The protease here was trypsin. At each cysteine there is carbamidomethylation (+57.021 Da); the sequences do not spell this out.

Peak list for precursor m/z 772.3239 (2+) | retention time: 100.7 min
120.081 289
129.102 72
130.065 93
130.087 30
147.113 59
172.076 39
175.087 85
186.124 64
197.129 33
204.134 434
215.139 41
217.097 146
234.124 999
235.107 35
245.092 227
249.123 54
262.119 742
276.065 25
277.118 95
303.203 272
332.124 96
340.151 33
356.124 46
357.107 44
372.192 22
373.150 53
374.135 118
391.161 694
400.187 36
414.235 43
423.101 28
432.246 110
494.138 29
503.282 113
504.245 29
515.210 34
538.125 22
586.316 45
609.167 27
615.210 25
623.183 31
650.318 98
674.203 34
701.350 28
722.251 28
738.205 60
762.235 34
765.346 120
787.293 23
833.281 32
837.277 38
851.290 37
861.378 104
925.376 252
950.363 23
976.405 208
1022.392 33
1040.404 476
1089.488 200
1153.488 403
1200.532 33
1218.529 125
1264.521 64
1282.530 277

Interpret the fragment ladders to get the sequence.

Neutral mass 1542.633 Da (precursor m/z 772.3239, 2+).

The y series goes from the C-terminus, and its starting value is water plus a proton (19.018):
y1 147.113: +128.095 = K
y2 204.134: +57.021 = G
y3 303.203: +99.069 = V
y4 432.246: +129.043 = E
y5 503.282: +71.036 = A
y6 650.318: +147.036 = M(+15.99)
y7 765.346: +115.028 = D
y8 925.376: +160.030 = C(+57.02)
y9 1040.404: +115.028 = D
y10 1153.488: +113.084 = L/I
y11 1282.530: +129.042 = E
End of the y ladder to MH+: 261.11 = a gap consistent with F + N

b ladder as read from the N-terminus, with a proton (1.007) as the base:
b2 262.119: +261.112 = a gap consistent with F + N
b3 391.161: +129.042 = E
b4 504.245: +113.084 = L/I

That gives [gap 261.112]ELDCDM[+15.9949]AEVGK; these steps do not settle the rest. Mass does not tell L from I, so L stands for either.

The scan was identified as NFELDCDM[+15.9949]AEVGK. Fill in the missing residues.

Gap 261.112 -> NF (261.111)
Calculated mass 1542.633 Da; observed 1542.633 Da.

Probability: 0.99
Identified fragments:
- 120.081: imm. F
- 129.102: y1-H2O
- 130.087: y1-NH3
- 147.113: y1
- 186.124: y2-H2O
- 204.134: y2
- 234.124: a2
- 245.092: b2-NH3
- 249.123: internal FE-CO
- 262.119: b2
- 276.065: internal DC
- 277.118: internal FE
- 303.203: y3
- 373.150: b3-H2O
- 374.135: b3-NH3
- 391.161: b3
- 414.235: y4-H2O
- 423.101: internal CDM[+15.9949]
- 432.246: y4
- 494.138: internal CDM[+15.9949]A
- 503.282: y5
- 504.245: b4
- 538.125: internal DCDM[+15.9949]
- 586.316: y6-CH4SO
- 650.318: y6
- 701.350: y7-CH4SO
- 765.346: y7
- 861.378: y8-CH4SO
- 925.376: y8
- 976.405: y9-CH4SO
- 1022.392: y9-H2O
- 1040.404: y9
- 1089.488: y10-CH4SO
- 1153.488: y10
- 1218.529: y11-CH4SO
- 1264.521: y11-H2O
- 1282.530: y11